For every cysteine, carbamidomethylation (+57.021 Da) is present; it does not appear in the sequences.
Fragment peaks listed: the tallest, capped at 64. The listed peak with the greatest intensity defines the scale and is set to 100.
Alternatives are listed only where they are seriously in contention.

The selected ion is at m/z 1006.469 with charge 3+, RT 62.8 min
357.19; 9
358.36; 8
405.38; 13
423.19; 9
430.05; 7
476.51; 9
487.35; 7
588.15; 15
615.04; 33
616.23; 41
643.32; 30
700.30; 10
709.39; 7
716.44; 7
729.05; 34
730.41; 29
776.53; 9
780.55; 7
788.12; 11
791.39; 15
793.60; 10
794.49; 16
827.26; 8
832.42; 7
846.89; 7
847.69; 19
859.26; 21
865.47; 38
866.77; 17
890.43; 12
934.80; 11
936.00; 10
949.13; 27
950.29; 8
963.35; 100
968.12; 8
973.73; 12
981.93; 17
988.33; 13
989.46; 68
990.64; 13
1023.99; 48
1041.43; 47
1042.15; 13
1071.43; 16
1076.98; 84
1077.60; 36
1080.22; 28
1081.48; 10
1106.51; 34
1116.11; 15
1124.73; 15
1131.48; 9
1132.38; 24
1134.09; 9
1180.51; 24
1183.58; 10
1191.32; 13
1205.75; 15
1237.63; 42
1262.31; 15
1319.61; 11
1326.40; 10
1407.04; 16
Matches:
#1 SLFFGSILAPVHSPQGPNPVLAEDS[+79.9663]DGEG: fairly confident, 90%
Monoisotopic mass: 3016.3855 Da; Matched intensity: 35%; Backbone bonds with an ion: 11 of 28; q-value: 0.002; Protein's organism: Mus musculus; Observed mass: 3016.385 Da
Peak identities:
357.19; 9 ?
358.36; 8 ?
405.38; 13 ?
423.19; 9 ?
430.05; 7 ?
476.51; 9 ?
487.35; 7 ?
588.15; 15 ?
615.04; 33 ?
616.23; 41 ?
643.32; 30 ?
700.30; 10 ?
709.39; 7 ?
716.44; 7 ?
729.05; 34 ?
730.41; 29 ?
776.53; 9 ?
780.55; 7 ?
788.12; 11 y7
791.39; 15 b15^2+
793.60; 10 ?
794.49; 16 ?
827.26; 8 ?
832.42; 7 ?
846.89; 7 ?
847.69; 19 ?
859.26; 21 y8
865.47; 38 b8
866.77; 17 ?
890.43; 12 ?
934.80; 11 ?
936.00; 10 ?
949.13; 27 ?
950.29; 8 ?
963.35; 100 ?
968.12; 8 ?
973.73; 12 ?
981.93; 17 ?
988.33; 13 ?
989.46; 68 ?
990.64; 13 ?
1023.99; 48 b20^2+
1041.43; 47 y20^2+
1042.15; 13 ?
1071.43; 16 y10
1076.98; 84 y21^2+
1077.60; 36 ?
1080.22; 28 b21^2+
1081.48; 10 ?
1106.51; 34 b22-H2O^2+
1116.11; 15 ?
1124.73; 15 y22-H2O^2+
1131.48; 9 ?
1132.38; 24 ?
1134.09; 9 ?
1180.51; 24 b23^2+
1183.58; 10 ?
1191.32; 13 ?
1205.75; 15 ?
1237.63; 42 b24^2+
1262.31; 15 y25^2+
1319.61; 11 ?
1326.40; 10 ?
1407.04; 16 b27^2+

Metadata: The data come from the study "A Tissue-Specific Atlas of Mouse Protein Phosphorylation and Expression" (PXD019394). Sampled organism(s): Mus musculus. Conditions of this sample: run type: fraction series; material: testis; extract: phosphopeptides, SCX-IMAC enrichment; fraction: 3. Proteolysis: trypsin. MS instrument: LTQ Orbitrap | fragmentation: CID. Fragment tolerance: 0.5 m/z.